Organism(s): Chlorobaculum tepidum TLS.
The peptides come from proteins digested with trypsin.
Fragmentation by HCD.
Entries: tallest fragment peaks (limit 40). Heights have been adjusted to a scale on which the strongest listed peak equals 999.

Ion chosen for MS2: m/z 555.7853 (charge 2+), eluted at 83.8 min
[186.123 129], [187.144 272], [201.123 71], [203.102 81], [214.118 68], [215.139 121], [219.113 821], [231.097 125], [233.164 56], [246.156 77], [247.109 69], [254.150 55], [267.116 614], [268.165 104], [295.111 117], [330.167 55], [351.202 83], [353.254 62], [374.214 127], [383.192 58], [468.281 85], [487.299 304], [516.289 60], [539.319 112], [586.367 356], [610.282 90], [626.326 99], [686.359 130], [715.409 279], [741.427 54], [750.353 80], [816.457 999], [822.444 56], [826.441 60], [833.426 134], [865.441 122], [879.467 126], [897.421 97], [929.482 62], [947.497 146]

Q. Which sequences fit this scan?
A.
1) YMTEVLQAR: 0.99

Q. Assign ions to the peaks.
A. 246.156 (y2), 374.214 (y3), 487.299 (y4), 586.367 (y5), 715.409 (y6), 816.457 (y7), 947.497 (y8), 295.111 (b2), 929.482 (y8-H2O), 267.116 (a2), 203.102 (int(TE-CO)), 231.097 (int(TE)), 330.167 (int(TEV))